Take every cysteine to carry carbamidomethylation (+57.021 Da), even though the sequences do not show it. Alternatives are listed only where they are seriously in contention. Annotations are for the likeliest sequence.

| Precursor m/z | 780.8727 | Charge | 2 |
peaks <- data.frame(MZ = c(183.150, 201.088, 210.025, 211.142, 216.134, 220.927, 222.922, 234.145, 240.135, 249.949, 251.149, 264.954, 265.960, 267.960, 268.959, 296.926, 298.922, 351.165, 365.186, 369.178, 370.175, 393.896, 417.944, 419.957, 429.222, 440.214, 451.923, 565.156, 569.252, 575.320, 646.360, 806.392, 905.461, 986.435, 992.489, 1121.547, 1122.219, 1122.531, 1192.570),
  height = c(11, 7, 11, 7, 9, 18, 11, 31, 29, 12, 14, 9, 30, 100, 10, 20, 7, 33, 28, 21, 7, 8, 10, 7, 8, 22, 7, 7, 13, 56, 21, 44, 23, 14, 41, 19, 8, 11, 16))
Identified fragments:
mz,ion
234.145,y2
365.186,y3
575.320,y5
646.360,y6
806.392,y7
905.461,y8
992.489,y9
1121.547,y10
1192.570,y11
240.135,b2
369.178,b3
440.214,b4
569.252,b5
986.435,b9
216.134,y2-H2O
351.165,b3-H2O
183.150,int(PI-CO)
201.088,int(EA)
211.142,int(PI)
First choice: [-17.0265]-QKEAESVCAPIMSK
Match probability: 0.99
Modified residues: cyclisation to pyroglutamate on the N-terminus
Formula: C65H109N17O23S2
Share of listed intensity explained: 59%
Cleavages seen: 10 of 13
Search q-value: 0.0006
Neutral mass: 1559.731 Da

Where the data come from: Conditions of this sample: organism: Plasmodium falciparum. The sample was digested using trypsin. Frag. method: HCD.